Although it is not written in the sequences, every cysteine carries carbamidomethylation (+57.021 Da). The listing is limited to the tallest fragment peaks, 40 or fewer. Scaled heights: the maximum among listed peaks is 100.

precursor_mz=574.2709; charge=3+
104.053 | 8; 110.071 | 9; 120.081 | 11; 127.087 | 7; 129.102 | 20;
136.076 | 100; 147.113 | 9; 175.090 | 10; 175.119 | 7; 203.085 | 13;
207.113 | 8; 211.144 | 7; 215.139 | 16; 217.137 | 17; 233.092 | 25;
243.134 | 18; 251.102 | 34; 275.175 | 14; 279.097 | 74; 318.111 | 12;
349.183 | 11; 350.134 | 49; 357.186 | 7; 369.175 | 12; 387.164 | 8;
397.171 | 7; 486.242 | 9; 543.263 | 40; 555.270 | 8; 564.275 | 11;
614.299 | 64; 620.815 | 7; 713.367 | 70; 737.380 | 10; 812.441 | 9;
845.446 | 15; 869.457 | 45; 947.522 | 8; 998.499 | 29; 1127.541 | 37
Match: YDAMIEEGVVAGHSSR - 99%
PTMs: none
Chemical formula: C72H113N21O26S
Calculated monoisotopic mass: 1719.7886 Da
Error: +1.3 ppm
Explained intensity: 80%
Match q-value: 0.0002
Precursor neutral mass: 1719.791 Da
Order taken from the database: Y1-D2
Peak labels: immonium M (104.053); immonium H (110.071); immonium Y (136.076); internal AM-28 (175.090); y1 (175.119); internal AM (203.085); internal IE-28 (215.139); internal IE (243.134); a2 (251.102); b2 (279.097); internal DAM (318.111); y3 (349.183); b3 (350.134); y7^2 (357.186); y4 (486.242); y5 (543.263); y11-18^2 (555.270); y11^2 (564.275); y6 (614.299); y12^2 (620.815); y7 (713.367); y8 (812.441); y9 (869.457); y10 (998.499); y11 (1127.541)

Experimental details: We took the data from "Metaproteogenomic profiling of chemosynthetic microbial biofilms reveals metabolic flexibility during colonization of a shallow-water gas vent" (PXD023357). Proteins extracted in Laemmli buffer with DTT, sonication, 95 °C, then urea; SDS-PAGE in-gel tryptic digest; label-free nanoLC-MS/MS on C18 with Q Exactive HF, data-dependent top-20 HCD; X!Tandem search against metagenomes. Digest: trypsin.